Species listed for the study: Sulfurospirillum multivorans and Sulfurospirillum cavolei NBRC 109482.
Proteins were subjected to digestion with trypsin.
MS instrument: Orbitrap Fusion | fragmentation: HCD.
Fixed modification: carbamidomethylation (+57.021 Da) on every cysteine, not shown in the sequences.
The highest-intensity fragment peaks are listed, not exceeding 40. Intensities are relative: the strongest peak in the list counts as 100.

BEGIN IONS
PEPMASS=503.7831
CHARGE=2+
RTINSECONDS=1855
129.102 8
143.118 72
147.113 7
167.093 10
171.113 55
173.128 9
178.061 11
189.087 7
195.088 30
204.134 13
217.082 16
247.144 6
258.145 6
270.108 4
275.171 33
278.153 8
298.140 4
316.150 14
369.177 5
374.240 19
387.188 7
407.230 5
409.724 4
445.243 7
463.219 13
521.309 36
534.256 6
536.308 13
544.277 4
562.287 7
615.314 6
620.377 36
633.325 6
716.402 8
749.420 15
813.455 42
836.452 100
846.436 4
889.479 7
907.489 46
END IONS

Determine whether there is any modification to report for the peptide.
No, none to report.

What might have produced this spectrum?
VASEVFVAGK, 99%

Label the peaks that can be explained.
147.113 [y1]; 204.134 [y2]; 275.171 [y3]; 374.240 [y4]; 521.309 [y5]; 620.377 [y6]; 749.420 [y7]; 836.452 [y8]; 907.489 [y9]; 171.113 [b2]; 258.145 [b3]; 387.188 [b4]; 633.325 [b6]; 129.102 [y1-H2O]; 409.724 [y8-H2O(2+)]; 889.479 [y9-H2O]; 445.243 [y9-H2O(2+)]; 369.177 [b4-H2O]; 615.314 [b6-H2O]; 143.118 [a2]; 189.087 [internal SE-CO]; 217.082 [internal SE]; 247.144 [internal VF]; 298.140 [internal SEV-H2O]; 316.150 [internal SEV]; 463.219 [internal SEVF]

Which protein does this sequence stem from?
Methionine adenosyltransferase (CFH80_06680, A0A2D3WHV2, Sulfurospirillum cavolei), residues 44 to 53 (other genes whose proteins hold it: 1).